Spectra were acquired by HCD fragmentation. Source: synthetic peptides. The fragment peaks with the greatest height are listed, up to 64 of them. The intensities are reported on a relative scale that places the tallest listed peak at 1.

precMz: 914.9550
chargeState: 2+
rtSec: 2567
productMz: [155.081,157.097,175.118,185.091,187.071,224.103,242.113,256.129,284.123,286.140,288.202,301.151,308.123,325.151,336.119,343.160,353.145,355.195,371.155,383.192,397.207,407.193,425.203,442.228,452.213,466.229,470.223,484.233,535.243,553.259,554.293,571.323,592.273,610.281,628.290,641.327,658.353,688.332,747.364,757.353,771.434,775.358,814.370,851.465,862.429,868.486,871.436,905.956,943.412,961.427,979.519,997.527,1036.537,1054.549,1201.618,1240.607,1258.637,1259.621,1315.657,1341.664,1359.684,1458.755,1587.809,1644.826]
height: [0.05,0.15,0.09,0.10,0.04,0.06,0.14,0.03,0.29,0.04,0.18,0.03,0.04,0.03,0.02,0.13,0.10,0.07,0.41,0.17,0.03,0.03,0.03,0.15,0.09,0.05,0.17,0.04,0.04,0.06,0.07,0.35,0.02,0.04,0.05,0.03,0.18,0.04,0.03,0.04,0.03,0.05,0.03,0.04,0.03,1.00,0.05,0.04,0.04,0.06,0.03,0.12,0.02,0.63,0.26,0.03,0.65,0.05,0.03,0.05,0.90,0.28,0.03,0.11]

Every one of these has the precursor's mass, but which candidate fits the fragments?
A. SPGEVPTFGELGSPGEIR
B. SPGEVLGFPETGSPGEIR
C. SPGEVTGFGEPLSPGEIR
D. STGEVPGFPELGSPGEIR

C
How many b and y ions does each candidate match? 13 for A, 13 for B, 22 for C and 10 for D.

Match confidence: 0.99
Peak annotations: 155.081 is internal PG; 157.097 is a2; 175.118 is y1; 185.091 is b2; 187.071 is internal GE; 224.103 is b3-H2O; 242.113 is b3; 284.123 is internal PGE; 286.140 is internal GEV; 288.202 is y2; 343.160 is a4; 353.145 is b4-H2O; 355.195 is internal LSPG; 371.155 is b4; 383.192 is internal PGEV; 397.207 is internal GEPL; 442.228 is a5; 452.213 is b5-H2O; 470.223 is b5; 553.259 is b6-H2O; 554.293 is y5-NH3; 571.323 is y5; 610.281 is b7-H2O; 628.290 is b7; 641.327 is y6-NH3; 658.353 is y6; 747.364 is a8; 757.353 is b8-H2O; 771.434 is y7; 775.358 is b8; 814.370 is b9-H2O; 851.465 is y8-NH3; 862.429 is y17-H2O++; 868.486 is y8; 871.436 is y17++; 905.956 is parent-H2O++; 943.412 is b10-H2O; 961.427 is b10; 979.519 is y9-H2O; 997.527 is y9; 1036.537 is y10-H2O; 1054.549 is y10; 1201.618 is y11; 1258.637 is y12; 1341.664 is y13-H2O; 1359.684 is y13; 1458.755 is y14; 1587.809 is y15; 1644.826 is y16